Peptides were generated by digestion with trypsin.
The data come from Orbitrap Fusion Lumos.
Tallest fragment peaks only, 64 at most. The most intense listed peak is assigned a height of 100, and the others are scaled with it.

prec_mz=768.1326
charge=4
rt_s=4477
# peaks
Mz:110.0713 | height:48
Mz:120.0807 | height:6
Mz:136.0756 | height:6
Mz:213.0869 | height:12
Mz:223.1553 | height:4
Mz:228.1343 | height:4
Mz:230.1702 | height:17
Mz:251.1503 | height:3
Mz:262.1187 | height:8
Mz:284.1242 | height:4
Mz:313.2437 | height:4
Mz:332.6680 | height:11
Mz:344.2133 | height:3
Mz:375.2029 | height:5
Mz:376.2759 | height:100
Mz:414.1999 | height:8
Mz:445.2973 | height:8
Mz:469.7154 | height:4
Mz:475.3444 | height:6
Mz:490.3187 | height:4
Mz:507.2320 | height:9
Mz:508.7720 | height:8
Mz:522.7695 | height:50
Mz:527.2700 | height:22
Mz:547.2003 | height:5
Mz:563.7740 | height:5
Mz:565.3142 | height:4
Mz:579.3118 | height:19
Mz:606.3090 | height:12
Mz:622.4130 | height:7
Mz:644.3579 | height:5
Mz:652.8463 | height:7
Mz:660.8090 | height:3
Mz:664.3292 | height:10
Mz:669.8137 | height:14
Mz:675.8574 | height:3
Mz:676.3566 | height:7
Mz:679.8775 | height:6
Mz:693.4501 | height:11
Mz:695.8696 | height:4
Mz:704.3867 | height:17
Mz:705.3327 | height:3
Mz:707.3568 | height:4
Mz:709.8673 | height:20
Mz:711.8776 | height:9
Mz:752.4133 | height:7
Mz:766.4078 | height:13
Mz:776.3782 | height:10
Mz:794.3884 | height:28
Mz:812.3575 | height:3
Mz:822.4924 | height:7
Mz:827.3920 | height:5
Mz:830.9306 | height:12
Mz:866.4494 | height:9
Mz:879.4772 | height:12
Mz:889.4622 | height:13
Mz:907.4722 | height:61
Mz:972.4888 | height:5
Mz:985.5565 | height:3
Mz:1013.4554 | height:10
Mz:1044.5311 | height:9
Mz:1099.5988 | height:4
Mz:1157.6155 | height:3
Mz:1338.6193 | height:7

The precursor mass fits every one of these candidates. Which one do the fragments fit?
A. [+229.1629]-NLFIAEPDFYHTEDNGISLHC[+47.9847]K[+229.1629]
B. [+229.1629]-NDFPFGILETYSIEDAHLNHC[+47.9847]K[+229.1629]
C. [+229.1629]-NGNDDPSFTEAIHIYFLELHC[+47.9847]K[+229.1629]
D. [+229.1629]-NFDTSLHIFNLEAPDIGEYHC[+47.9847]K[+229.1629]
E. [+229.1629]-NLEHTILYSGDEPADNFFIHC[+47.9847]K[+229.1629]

Answer: D
How many b and y ions match? 5 for A, 6 for B, 5 for C, 27 for D and 5 for E.

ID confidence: 90%
Peak assignments:
376.2759 → y1
527.2700 → y2
664.3292 → y3
332.6680 → y3²⁺
827.3920 → y4
414.1999 → y4²⁺
1013.4554 → y6
507.2320 → y6²⁺
563.7740 → y7²⁺
1338.6193 → y9
669.8137 → y9²⁺
705.3327 → y10²⁺
344.2133 → b1
606.3090 → b3
707.3568 → b4
794.3884 → b5
907.4722 → b6
1044.5311 → b7
522.7695 → b7²⁺
1157.6155 → b8
579.3118 → b8²⁺
652.8463 → b9²⁺
709.8673 → b10²⁺
766.4078 → b11²⁺
830.9306 → b12²⁺
866.4494 → b13²⁺
972.4888 → b15²⁺
469.7154 → y5-H2O²⁺
660.8090 → y9-H2O²⁺
776.3782 → b5-H2O
889.4622 → b6-H2O
879.4772 → a6
213.0869 → int PD
223.1553 → int LH-CO
228.1343 → int NL
251.1503 → int LH
262.1187 → int FN
284.1242 → int APD
375.2029 → int IFN
110.0713 → immonium H
120.0807 → immonium F
136.0756 → immonium Y
230.1702 → whole tag